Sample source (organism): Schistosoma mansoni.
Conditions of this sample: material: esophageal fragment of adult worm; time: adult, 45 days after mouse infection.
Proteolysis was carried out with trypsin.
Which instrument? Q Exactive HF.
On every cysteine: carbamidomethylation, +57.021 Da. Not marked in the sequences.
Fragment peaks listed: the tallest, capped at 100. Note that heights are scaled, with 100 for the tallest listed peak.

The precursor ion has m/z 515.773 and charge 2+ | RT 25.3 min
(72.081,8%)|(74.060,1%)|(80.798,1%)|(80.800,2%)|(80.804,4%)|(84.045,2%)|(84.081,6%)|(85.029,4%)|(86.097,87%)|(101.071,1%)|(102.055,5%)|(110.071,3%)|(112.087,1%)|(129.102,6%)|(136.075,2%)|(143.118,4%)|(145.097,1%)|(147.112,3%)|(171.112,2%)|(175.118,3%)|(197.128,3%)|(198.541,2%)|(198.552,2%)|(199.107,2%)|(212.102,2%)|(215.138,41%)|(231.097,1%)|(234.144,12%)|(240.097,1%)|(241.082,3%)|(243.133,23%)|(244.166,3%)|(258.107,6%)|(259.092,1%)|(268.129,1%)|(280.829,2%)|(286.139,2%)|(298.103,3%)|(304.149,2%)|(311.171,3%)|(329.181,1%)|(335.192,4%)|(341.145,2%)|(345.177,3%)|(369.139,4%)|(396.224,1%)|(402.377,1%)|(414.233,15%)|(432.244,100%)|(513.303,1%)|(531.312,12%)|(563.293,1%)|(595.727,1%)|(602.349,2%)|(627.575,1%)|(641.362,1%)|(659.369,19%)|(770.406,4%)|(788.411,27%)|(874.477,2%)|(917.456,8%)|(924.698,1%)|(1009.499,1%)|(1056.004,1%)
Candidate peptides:
1) IEEGAVPTSK	very high
Mods: none; Elemental formula: C44H75N11O17; Calculated monoisotopic mass: 1029.5342 Da; Matched intensity: 87%; Backbone bonds with an ion: 9 of 9; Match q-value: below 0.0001; Source protein: Dihydrolipoyllysine-residue succinyltransferase component of 2-oxoglutarate dehydrogenase complex, mitochondrial (A0A3Q0KJW2); Residues: 131-140; Species: Schistosoma mansoni
Fragment matches:
ion	m/z
immonium V	72.081
immonium T	74.060
immonium E-H2O	84.045
immonium K-NH3	84.081
immonium L/I	86.097
immonium E	102.055
y1-H2O+	129.102
int(AV-CO)	143.118
y1+	147.112
int(AV)	171.112
int(VP)	197.128
int(PT)	199.107
a2+	215.138
int(EE-CO)	231.097
y2+	234.144
int(EGA-H2O)	240.097
int(EE-H2O)	241.082
b2+	243.133
int(EGA)	258.107
int(EE)	259.092
int(PTS-H2O)	268.129
int(PTS)	286.139
y3+	335.192
y4-H2O+	414.233
y4+	432.244
y5-H2O+	513.303
y5+	531.312
y6+	602.349
y7-H2O+	641.362
y7+	659.369
y8-H2O+	770.406
y8+	788.411
y9+	917.456